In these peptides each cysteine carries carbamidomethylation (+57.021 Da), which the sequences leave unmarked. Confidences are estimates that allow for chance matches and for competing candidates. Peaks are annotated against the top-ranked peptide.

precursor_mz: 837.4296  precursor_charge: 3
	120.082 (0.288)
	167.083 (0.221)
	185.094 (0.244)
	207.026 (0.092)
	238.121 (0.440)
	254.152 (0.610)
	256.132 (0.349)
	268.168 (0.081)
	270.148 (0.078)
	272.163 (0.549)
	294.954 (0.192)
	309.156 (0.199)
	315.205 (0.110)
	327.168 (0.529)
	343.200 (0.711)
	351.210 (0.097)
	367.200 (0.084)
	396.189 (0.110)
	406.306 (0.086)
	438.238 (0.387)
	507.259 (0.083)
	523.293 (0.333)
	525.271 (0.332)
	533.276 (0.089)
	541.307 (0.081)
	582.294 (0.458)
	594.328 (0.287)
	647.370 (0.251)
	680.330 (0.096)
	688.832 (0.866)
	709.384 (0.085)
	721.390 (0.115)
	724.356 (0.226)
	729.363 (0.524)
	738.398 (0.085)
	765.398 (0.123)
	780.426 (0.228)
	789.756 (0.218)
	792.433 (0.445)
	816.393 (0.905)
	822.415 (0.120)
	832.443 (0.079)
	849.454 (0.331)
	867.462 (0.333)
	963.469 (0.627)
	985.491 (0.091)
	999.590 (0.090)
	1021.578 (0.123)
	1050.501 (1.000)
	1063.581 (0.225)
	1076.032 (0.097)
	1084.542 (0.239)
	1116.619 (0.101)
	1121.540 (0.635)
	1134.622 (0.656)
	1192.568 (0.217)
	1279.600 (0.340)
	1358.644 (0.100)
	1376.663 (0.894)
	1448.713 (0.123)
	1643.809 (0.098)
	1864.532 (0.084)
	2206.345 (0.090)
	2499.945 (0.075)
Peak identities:
351.210  y3+
438.238  y4+
525.271  y5+
582.294  y6+
729.363  y7+
816.393  y8+
963.469  y9+
1050.501  y10+
1121.540  y11+
1192.568  y12+
1279.600  y13+
1376.663  y14+
688.832  y14++
724.356  y15++
1643.809  y17+
822.415  y17++
985.491  y21++
1084.542  y23++
272.163  b3+
343.200  b4+
541.307  b6+
709.384  b8+
780.426  b9+
867.462  b10+
1063.581  b12+
1134.622  b13+
507.259  y5-H2O+
1358.644  y14-H2O+
680.330  y14-NH3++
1076.032  y23-NH3++
254.152  b3-H2O+
523.293  b6-H2O+
849.454  b10-H2O+
1116.619  b13-H2O+
315.205  a4+
167.083  internal SP-H2O
185.094  internal SP
238.121  internal ASP-H2O
256.132  internal ASP
268.168  internal PVA
270.148  internal APT
327.168  internal PAAS
367.200  internal APTP
120.082  imm F
Proposed peptide: ASLAPTPAASPVAPSAASFSFGSSGFK
Match confidence: confident, 99%
Alternative assignments: none close
Modifications: none | Chemical formula: C114H172N28O36 | Intensity explained: 84% | Cleavages seen: 19 of 26 | From protein: Nuclear pore complex protein Nup214 (NUP214, P35658) | Location: 528-554 | Measured neutral mass: 2509.267 Da

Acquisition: The sample was prepared from Homo sapiens. The protein sample was treated with trypsin for digestion. Fragmentation was carried out by HCD.